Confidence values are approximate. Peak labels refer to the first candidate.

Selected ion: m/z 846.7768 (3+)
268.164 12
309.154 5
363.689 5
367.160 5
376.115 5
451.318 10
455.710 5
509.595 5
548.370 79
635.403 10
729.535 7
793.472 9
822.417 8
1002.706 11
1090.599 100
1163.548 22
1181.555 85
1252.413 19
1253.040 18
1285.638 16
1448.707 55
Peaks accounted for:
451.32	y1 +K[TMTpro]
548.37	y2 +P
635.40	y3 +S
793.47	y5 +SA
1090.60	y8 +PEA
822.42	b5
1181.56	b10
1448.71	b13 +PAV
1163.55	b10-18
268.16	int. PAV
Proposed peptide: [TMTpro]-AETSEGSGSAPAVPEASASPK[TMTpro] (confidence 90%)
Monoisotopic mass: 2537.3106 Da
Share of listed intensity explained: 80%
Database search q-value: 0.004
From protein: Methyl-CpG-binding protein 2 (MECP2, P51608)
Species: Homo sapiens

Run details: The sample was sourced from Homo sapiens. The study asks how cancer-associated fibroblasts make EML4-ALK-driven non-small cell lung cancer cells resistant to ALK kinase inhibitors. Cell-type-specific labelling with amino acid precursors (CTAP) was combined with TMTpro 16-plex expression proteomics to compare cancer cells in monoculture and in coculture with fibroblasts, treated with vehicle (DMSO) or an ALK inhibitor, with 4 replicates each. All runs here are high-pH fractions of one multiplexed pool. Sample details: run type: fraction series; extract: whole proteome (no phospho-enrichment); tmt channels: vehicle (DMSO) or ALK inhibitor (AL1), monoculture or coculture with fibroblasts, 4 replicates each; fraction: 06. Protease used: trypsin. Source instrument: Q Exactive.